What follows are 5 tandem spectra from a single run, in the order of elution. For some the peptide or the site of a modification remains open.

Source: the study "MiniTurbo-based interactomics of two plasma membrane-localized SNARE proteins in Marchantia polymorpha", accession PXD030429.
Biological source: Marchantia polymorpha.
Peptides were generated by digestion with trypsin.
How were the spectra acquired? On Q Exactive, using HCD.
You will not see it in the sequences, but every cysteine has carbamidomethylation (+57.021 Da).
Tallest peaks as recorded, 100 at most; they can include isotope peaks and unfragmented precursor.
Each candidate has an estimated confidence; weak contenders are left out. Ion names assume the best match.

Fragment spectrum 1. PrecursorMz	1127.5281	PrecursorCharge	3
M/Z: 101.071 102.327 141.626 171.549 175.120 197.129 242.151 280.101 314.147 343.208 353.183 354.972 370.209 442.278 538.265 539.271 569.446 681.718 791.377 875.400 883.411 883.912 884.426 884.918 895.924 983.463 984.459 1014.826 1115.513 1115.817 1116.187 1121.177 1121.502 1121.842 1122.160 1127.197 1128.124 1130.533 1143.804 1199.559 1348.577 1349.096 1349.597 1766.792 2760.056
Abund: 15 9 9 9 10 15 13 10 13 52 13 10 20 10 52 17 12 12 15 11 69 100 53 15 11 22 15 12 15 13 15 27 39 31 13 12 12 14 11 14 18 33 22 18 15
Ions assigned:
| m/z | ion |
|---|---|
| 175.120 | y(1) +R |
| 343.208 | y(3) +PA |
| 442.278 | y(4) +V |
| 1130.533 | y(11) |
| 791.377 | y(15)++ |
| 883.411 | y(17)++ +PS |
| 983.463 | y(19)++ +SI |
| 242.151 | b(2) +QL |
| 370.209 | b(3) +Q |
| 353.183 | b(3)-NH3 |
| 538.265 | b(5)-NH3 |
| 101.071 | a(1) |
| 1121.177 | p-NH3+++ |
| 197.129 | internal VP |
| 314.147 | internal QNA |
| 539.271 | b(5)-NH3 M+1 |
| 883.912 | y(17)++ M+1 |
| 1121.502 | p-NH3+++ M+1 |
| 1121.842 | p-NH3+++ M+2 |
Putative IDs:
1. QLQNAQGQNSSEQSIPSHAENGQTSGEEVPAR as its M+2 isotope | 60%
2. QLQNAQGQNSSEQSIPSHAEN(+0.98)GQTSGEEVPAR as its M+1 isotope | 20%
A deamidated peptide is hard to tell from a heavier isotope of the unmodified one.

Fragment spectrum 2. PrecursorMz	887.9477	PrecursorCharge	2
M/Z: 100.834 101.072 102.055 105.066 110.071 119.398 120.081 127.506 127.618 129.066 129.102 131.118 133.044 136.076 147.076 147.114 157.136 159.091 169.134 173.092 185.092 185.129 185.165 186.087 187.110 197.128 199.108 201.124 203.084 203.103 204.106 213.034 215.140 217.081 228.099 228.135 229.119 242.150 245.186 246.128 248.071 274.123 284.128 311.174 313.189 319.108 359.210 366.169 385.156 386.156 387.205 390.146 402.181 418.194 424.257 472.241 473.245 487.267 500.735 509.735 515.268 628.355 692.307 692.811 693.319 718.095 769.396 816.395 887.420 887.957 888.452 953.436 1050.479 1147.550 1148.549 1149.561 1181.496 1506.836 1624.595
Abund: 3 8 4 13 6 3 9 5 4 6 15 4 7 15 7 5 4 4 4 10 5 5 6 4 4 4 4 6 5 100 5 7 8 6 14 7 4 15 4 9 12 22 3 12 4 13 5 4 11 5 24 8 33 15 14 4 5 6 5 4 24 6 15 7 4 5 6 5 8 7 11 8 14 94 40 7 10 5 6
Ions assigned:
| m/z | ion |
|---|---|
| 953.436 | y(8) |
| 1050.479 | y(9) +P |
| 1147.550 | y(10) +P |
| 242.150 | b(2) +LQ |
| 402.181 | b(3) +C |
| 515.268 | b(4) +L |
| 628.355 | b(5) +I |
| 385.156 | b(3)-NH3 |
| 487.267 | a(4) |
| 387.205 | internal CLI |
| 101.072 | imm(Q) |
| 102.055 | imm(E) |
| 133.044 | imm(C(cam)) |
| 136.076 | imm(Y) |
| 386.156 | b(3)-NH3 M+1 |
| 1148.549 | y(10) M+1 |
| 1149.561 | y(10) M+2 |
Putative IDs:
1. LQCLIPPPEGYKQTM | 90%
Monoisotopic mass: 1773.8794 Da | Share of listed intensity explained: 38% | Cleavages seen: 6 of 14 | From protein: Methyltransferase (AXG93_3791s1070, A0A176WNM5) | Peptide ends: one end was not made by the enzyme

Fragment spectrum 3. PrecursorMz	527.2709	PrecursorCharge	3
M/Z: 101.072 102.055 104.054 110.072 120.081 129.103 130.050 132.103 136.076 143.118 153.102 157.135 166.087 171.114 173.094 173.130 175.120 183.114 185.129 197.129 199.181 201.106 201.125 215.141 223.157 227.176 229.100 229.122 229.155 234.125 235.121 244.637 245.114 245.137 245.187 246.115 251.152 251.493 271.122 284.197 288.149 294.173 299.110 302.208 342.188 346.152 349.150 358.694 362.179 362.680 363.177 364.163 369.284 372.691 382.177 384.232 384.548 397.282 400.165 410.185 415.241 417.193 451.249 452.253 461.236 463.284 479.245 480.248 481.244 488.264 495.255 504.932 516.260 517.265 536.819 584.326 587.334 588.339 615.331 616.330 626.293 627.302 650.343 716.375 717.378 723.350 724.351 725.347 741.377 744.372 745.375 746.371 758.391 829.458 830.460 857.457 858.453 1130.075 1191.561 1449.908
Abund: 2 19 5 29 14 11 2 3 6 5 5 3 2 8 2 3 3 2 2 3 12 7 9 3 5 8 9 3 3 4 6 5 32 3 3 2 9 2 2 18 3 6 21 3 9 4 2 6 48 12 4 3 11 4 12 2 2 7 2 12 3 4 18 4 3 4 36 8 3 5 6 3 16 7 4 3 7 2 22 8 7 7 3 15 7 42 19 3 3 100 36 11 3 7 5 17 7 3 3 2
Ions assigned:
| m/z | ion |
|---|---|
| 245.114 | y(2) +PE |
| 382.177 | y(3) +H |
| 495.255 | y(4) +L |
| 626.293 | y(5) +M |
| 723.350 | y(6) +P |
| 362.179 | y(6)++ |
| 288.149 | b(2) +MR |
| 417.193 | b(3) +E |
| 516.260 | b(4) +V |
| 615.331 | b(5) +V |
| 744.372 | b(6) +E |
| 372.691 | b(6)++ |
| 857.457 | b(7) +L |
| 130.050 | y(1)-H2O |
| 364.163 | y(3)-H2O |
| 716.375 | y(12)-NH3++ |
| 271.122 | b(2)-NH3 |
| 400.165 | b(3)-NH3 |
| 488.264 | a(4) |
| 587.334 | a(5) |
| 829.458 | a(7) |
| 201.106 | internal PM-CO |
| 223.157 | internal LH-CO |
| 229.100 | internal PM |
| 235.121 | internal HP |
| 251.152 | internal LH |
| 342.188 | internal LPM |
| 479.245 | internal PMLH |
| 102.055 | imm(E) |
| 104.054 | imm(M) |
| 110.072 | imm(H) |
| 246.115 | y(2) M+1 |
| 362.680 | y(6)++ M+1 |
| 480.248 | internal PMLH M+1 |
| 517.265 | b(4) M+1 |
| 588.339 | a(5) M+1 |
| 616.330 | b(5) M+1 |
| 724.351 | y(6) M+1 |
| 745.375 | b(6) M+1 |
| 830.460 | a(7) M+1 |
| 858.453 | b(7) M+1 |
Putative IDs:
1. MREVVELPMLHPE | 99%
Monoisotopic mass: 1578.7898 Da | Share of listed intensity explained: 65% | Cleavages seen: 10 of 12 | From protein: AAA+ ATPase domain-containing protein (AXG93_4324s1190, A0A176W1N3) | Peptide ends: one end was not made by the enzyme

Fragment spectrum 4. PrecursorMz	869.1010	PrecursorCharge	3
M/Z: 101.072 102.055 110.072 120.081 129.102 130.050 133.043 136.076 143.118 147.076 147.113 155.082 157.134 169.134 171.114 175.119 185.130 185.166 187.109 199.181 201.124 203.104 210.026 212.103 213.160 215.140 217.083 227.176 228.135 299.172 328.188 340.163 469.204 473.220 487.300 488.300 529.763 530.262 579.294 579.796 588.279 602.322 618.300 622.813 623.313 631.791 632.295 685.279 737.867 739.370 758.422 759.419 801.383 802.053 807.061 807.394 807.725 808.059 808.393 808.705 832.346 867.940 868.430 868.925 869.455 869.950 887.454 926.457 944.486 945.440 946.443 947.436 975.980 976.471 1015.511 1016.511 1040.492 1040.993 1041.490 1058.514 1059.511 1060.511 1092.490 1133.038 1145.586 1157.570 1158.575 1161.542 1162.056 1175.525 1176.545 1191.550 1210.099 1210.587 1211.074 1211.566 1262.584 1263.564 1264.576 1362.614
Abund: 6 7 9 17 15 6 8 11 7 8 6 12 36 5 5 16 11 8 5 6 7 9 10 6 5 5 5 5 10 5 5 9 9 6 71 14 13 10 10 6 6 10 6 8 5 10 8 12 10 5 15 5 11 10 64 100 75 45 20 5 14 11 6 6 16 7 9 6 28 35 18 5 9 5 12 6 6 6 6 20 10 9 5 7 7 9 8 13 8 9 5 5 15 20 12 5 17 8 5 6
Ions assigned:
| m/z | ion |
|---|---|
| 175.119 | y(1) +R |
| 487.300 | y(4) +PSK |
| 602.322 | y(5) +D |
| 758.422 | y(7) +GV |
| 887.454 | y(8) +E |
| 944.486 | y(9) +G |
| 1015.511 | y(10) +A |
| 1175.525 | y(11) +C |
| 588.279 | y(11)++ |
| 1262.584 | y(12) +S |
| 631.791 | y(12)++ |
| 737.867 | y(14)++ +LV |
| 975.980 | y(18)++ |
| 1040.492 | y(19)++ +E |
| 1133.038 | y(21)++ +GQ |
| 1161.542 | y(22)++ +G |
| 1210.099 | y(23)++ +P |
| 807.061 | y(23)+++ |
| 185.130 | b(2) +AL |
| 926.457 | y(9)-H2O |
| 157.134 | a(2) |
| 868.430 | p+++ |
| 212.103 | internal PGG |
| 340.163 | internal PGGQ |
| 469.204 | internal PGGQE |
| 101.072 | imm(Q) |
| 102.055 | imm(E) |
| 120.081 | imm(F) |
| 133.043 | imm(C(cam)) |
| 488.300 | y(4) M+1 |
| 632.295 | y(12)++ M+1 |
| 759.419 | y(7) M+1 |
| 807.394 | y(23)+++ M+1 |
| 807.725 | y(23)+++ M+2 |
| 808.059 | y(23)+++ M+3 |
| 1016.511 | y(10) M+1 |
| 1040.993 | y(19)++ M+1 |
| 1041.490 | y(19)++ M+2 |
Putative IDs:
1. ALPGGQETDFILVSCAGEGVDPSKR as its M+2 isotope | 99%
Monoisotopic mass: 2602.2697 Da | Share of listed intensity explained: 56% | Cleavages seen: 15 of 24

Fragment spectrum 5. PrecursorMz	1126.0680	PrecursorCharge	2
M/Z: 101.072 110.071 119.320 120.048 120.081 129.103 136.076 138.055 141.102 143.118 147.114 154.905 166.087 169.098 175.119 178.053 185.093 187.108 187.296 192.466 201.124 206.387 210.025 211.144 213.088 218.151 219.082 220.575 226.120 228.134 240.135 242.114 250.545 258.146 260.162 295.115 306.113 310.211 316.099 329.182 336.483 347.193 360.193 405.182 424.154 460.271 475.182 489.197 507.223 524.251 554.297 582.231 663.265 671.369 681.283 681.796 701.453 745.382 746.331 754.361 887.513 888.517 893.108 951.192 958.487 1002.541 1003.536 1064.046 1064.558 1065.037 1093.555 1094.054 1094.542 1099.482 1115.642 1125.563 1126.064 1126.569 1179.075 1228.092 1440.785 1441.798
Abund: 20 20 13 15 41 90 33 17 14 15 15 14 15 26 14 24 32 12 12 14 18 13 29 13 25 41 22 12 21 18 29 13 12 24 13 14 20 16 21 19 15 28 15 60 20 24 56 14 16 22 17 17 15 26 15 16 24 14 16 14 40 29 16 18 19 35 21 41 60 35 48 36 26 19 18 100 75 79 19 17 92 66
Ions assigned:
| m/z | ion |
|---|---|
| 147.114 | y(1) +K |
| 218.151 | y(2) +A |
| 347.193 | y(3) +E |
| 460.271 | y(4) +L |
| 701.453 | y(6) +KL |
| 887.513 | y(8) +GE |
| 1002.541 | y(9) +D |
| 1115.642 | y(10) +I |
| 1440.785 | y(13) +PDL |
| 187.108 | b(2) +VS |
| 258.146 | b(3) +A |
| 405.182 | b(4) +M(+15.99) |
| 681.283 | b(6) +FE |
| 129.103 | y(1)-H2O |
| 201.124 | y(2)-NH3 |
| 329.182 | y(3)-H2O |
| 169.098 | b(2)-H2O |
| 240.135 | b(3)-H2O |
| 1125.563 | p++ |
| 306.113 | internal SAM(+15.99) |
| 424.154 | internal M(+15.99)FE |
| 120.081 | imm(F) |
| 888.517 | y(8) M+1 |
| 1003.536 | y(9) M+1 |
| 1126.064 | p++ M+1 |
| 1126.569 | p++ M+2 |
| 1441.798 | y(13) M+1 |
Putative IDs:
1. VSAM(+15.99)FEEPDLIDGEKLLEAK as its M+1 isotope | 99%
Monoisotopic mass: 2249.1137 Da | Share of listed intensity explained: 48% | Cleavages seen: 13 of 19